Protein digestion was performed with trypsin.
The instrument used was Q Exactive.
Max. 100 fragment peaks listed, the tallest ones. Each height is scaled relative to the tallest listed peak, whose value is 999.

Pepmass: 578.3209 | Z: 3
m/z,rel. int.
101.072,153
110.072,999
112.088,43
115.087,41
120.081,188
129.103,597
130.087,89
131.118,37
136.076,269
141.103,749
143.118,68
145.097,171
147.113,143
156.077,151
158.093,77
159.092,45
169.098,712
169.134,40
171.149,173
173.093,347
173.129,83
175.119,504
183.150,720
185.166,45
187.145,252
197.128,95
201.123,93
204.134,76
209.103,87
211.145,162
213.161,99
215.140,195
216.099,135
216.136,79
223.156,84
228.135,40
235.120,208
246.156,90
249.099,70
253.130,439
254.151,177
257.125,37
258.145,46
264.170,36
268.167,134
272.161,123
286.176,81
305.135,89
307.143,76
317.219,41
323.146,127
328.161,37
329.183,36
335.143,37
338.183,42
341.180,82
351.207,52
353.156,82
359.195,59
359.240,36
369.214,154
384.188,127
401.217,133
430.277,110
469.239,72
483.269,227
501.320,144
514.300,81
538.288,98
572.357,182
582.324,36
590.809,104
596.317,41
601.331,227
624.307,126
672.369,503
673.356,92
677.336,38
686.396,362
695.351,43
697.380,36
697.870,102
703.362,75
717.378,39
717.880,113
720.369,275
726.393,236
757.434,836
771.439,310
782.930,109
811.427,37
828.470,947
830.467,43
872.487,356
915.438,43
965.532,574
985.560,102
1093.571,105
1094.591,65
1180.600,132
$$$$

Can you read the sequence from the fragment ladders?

The 3+ precursor at m/z 578.3209 corresponds to a neutral mass of 1731.941 Da.

y ions: C-terminus first, starting mass water plus a proton (19.018):
y1 175.119: +156.101 = R
y2 246.156: +71.037 = A
y3 359.240: +113.084 = L/I
y4 430.277: +71.037 = A
y5 501.320: +71.043 = A
y6 572.357: +71.037 = A
y7 686.396: +114.039 = N
y8 757.434: +71.038 = A
y9 828.470: +71.036 = A
y10 965.532: +137.062 = H
y11 1093.571: +128.039 = Q
y12 1180.600: +87.029 = S
Spacing between the final y ion and MH+: 552.35 = residues not identified by this step

The steps fix <552.35>SQHAANAAALAR, where a mass stands for residues that they leave open. Mass does not tell L from I, so L stands for either.

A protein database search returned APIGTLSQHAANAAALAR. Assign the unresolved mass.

552.35 = APIGTL (calculated 552.327)
The peptide's calculated mass is 1731.938 Da.

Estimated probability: 0.99
Fragment annotation: immonium Q at 101.072; immonium H at 110.072; immonium R-NH3 at 112.088; a2 at 141.103; y1-NH3 at 158.093; b2 at 169.098; int LS-CO at 173.129; y1 at 175.119; int PI-CO at 183.150; int TL-CO at 187.145; int TL-H2O at 197.128; int LS at 201.123; int HA at 209.103; int PI at 211.145; int TL at 215.140; int SQ at 216.099; y2 at 246.156; int IGT-H2O at 254.151; int AAN at 257.125; b3-H2O at 264.170; int PIG at 268.167; int IGT at 272.161; int AANA at 328.161; int LSQ at 329.183; int SQH at 353.156; int GTLS at 359.195; y3 at 359.240; int PIGT at 369.214; y4 at 430.277; y10(2+) at 483.269; y5 at 501.320; y6 at 572.357; y12(2+) at 590.809; y7 at 686.396; y14(2+) at 697.870; y15-H2O(2+) at 717.378; y15-NH3(2+) at 717.880; y15(2+) at 726.393; y8 at 757.434; y16(2+) at 782.930; y9-NH3 at 811.427; y9 at 828.470; y10 at 965.532; y11 at 1093.571; y12 at 1180.600